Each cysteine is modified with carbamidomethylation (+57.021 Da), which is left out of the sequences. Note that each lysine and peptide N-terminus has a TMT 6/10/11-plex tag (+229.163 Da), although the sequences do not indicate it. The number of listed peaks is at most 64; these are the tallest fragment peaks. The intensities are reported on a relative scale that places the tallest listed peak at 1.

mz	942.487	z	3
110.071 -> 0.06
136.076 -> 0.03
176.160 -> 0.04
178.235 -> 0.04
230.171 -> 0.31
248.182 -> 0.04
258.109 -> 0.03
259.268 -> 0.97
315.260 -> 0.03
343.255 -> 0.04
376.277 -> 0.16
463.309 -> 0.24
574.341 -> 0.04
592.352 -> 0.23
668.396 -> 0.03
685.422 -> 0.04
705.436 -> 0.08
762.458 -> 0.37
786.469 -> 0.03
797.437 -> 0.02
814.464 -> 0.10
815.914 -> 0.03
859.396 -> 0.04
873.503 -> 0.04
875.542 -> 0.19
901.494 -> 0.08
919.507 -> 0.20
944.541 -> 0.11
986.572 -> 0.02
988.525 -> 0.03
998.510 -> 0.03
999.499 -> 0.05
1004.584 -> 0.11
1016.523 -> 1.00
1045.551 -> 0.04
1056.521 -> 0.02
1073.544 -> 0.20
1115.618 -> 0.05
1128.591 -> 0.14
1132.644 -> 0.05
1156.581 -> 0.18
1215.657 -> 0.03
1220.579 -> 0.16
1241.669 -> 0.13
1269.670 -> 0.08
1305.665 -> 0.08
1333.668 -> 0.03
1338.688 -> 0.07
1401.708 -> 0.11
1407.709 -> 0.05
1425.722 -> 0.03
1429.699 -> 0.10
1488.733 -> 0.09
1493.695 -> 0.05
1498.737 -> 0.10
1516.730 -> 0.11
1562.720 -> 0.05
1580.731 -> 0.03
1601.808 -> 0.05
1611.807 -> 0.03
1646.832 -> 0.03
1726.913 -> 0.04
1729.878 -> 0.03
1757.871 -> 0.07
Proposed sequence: LRGEESN(+0.98)GM(+15.99)ICSLQELGIESK 0.99
Mods: deamidation on N7 and oxidation on M9
Chemical formula: C112[13C]8H203N29[15N]2O42S2
Intensity explained: 65%
Cleavages seen: 18 of 20
Source protein: Phenylalanine--tRNA ligase beta subunit (pheT, P17922)
Location: 111-131
Protein's organism: Bacillus subtilis
Residues the ladder does not order: R2-E4
Peak assignments: 230.171 tag ion, 258.109 internal QE, 315.260 a1, 343.255 b1, 376.277 y1, 463.309 y2, 574.341 y3-H2O, 592.352 y3, 668.396 b4-NH3, 685.422 b4, 705.436 y4, 762.458 y5, 786.469 a5, 797.437 b5-NH3, 814.464 b5, 873.503 a6, 875.542 y6, 901.494 b6, 986.572 y7-H2O, 988.525 a7, 998.510 b7-H2O, 999.499 b7-NH3, 1004.584 y7, 1016.523 b7, 1045.551 a8, 1056.521 b8-NH3, 1073.544 b8, 1115.618 y8-NH3, 1132.644 y8, 1156.581 b9-CH4SO, 1220.579 b9, 1269.670 b10-CH4SO, 1305.665 a10, 1333.668 b10, 1429.699 b11-CH4SO, 1493.695 b11, 1516.730 b12-CH4SO, 1562.720 b12-H2O, 1580.731 b12, 1757.871 b14-CH4SO

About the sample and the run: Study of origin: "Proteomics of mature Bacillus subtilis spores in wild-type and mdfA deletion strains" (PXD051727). Species of origin: Bacillus subtilis PY79. Sample details: strain: PY79; material: mature spores; extract: high pH reversed-phase peptide fraction; fraction: 3. The peptides come from proteins digested with trypsin. Measurements were performed with Orbitrap Fusion as the instrument.